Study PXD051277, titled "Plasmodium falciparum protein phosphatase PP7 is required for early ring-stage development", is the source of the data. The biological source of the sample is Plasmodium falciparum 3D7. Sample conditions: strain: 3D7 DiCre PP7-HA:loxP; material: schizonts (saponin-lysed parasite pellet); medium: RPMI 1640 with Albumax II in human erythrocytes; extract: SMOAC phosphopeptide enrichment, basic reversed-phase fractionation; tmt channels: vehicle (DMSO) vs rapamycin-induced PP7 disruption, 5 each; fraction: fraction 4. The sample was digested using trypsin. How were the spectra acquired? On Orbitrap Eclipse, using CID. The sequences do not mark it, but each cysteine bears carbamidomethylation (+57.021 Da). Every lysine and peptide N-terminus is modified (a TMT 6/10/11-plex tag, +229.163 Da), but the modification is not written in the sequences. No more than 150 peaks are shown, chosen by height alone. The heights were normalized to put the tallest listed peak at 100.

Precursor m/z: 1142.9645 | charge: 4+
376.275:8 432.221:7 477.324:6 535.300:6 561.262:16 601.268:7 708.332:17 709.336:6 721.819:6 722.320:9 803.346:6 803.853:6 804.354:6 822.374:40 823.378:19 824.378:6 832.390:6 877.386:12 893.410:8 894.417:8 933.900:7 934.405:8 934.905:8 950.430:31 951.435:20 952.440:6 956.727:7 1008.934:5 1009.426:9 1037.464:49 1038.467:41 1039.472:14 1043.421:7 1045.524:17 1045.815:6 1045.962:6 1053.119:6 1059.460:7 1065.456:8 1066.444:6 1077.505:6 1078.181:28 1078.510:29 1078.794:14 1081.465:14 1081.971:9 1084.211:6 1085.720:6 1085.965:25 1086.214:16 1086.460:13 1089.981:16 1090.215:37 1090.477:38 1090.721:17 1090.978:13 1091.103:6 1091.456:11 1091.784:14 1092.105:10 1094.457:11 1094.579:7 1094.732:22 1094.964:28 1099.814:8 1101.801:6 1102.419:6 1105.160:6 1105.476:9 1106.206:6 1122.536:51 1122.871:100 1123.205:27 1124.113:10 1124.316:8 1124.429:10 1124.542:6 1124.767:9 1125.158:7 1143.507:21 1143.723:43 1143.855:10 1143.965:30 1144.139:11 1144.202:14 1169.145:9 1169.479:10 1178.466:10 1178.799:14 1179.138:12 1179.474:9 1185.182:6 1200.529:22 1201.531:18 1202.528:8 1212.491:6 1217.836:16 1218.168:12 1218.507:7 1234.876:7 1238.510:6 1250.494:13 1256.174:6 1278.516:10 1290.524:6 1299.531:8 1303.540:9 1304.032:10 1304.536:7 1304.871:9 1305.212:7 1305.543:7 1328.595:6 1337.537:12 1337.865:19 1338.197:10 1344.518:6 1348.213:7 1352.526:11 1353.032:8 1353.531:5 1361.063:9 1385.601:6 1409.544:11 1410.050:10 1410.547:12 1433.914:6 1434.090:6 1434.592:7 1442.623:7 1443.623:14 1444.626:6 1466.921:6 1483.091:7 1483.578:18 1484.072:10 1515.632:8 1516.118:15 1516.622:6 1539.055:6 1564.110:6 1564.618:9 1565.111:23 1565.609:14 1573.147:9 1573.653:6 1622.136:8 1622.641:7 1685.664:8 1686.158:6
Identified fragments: y_3 at 432.221, y_4 at 561.262, y_5 at 708.332, y_5 iso1 at 709.336, y_12++ at 721.819, y_12++ iso1 at 722.320, y_13++ at 803.346, y_13++ iso1 at 803.853, y_13++ iso2 at 804.354, y_6 at 822.374, y_6 iso1 at 823.378, y_6 iso2 at 824.378, y_7 at 893.410, y_7 iso1 at 894.417, y_15++ at 933.900, y_15++ iso1 at 934.405, y_15++ iso2 at 934.905, y_8 at 950.430, y_8 iso1 at 951.435, y_8 iso2 at 952.440, y_9 at 1037.464, y_9 iso1 at 1038.467, y_9 iso2 at 1039.472, b_15-H3PO4++ at 1089.981, b_15-H3PO4++ iso1 at 1090.477, b_15-H3PO4++ iso2 at 1090.978, y_10 at 1200.529, y_10 iso1 at 1201.531, y_10 iso2 at 1202.528, y_11 at 1328.595, y_12 at 1442.623, b_21++ at 1564.110, b_21++ iso1 at 1564.618, b_21++ iso2 at 1565.111, b_21++ iso3 at 1565.609
Candidate: QS[Phospho]SVKS[Phospho]QNNAS[Phospho]GENFS[Phospho]QMNFYNQYSGANFEQER, probability 25%; alternatively QSS[Phospho]VKS[Phospho]QNNAS[Phospho]GENFS[Phospho]QMNFYNQYSGANFEQER, probability 15%; alternatively QS[Phospho]S[Phospho]VKS[Phospho]QNNASGENFS[Phospho]QMNFYNQYSGANFEQER, probability 10%; alternatively QS[Phospho]SVKS[Phospho]QNNAS[Phospho]GENFSQMNFY[Phospho]NQYSGANFEQER, probability 10%
The peaks do not settle the modification site.
Measured neutral mass: 4567.829 Da